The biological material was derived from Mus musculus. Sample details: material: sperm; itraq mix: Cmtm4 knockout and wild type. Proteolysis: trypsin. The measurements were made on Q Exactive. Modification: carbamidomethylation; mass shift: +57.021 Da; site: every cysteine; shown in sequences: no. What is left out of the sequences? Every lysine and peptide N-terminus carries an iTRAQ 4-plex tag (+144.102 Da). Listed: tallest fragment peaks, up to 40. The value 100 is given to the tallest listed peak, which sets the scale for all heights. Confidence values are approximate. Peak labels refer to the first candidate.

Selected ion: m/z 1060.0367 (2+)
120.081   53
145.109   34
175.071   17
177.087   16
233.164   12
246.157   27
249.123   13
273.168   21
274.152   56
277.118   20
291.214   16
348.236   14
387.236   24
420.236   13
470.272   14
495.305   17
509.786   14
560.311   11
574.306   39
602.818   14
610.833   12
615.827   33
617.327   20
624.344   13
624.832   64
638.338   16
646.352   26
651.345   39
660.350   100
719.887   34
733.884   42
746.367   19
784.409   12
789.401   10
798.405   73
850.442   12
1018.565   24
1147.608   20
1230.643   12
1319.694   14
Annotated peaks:
177.087	y2
274.152	b1
387.236	b2
617.327	b4
746.367	b5
1018.565	b6
1147.608	b7
624.832	b8^2
1319.694	b9
660.350	b9^2
733.884	b10^2
798.405	b11^2
470.272	b3-18
1230.643	b8-18
615.827	b8-18^2
651.345	b9-18^2
789.401	b11-18^2
246.157	a1
175.071	internal SS
249.123	internal FE-28
277.118	internal FE
120.081	immonium F
145.109	tag ion
Call: ELTEEKETAFEFLSSA
P(correct): 99%
Monoisotopic mass: 2118.0612 Da | Precursor mass error: -1.1 ppm | Cleavages seen: 11 of 15 | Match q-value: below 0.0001 | From protein: Malate dehydrogenase, cytoplasmic (Mdh1, P14152) | Species: Mus musculus | Precursor neutral mass: 2118.059 Da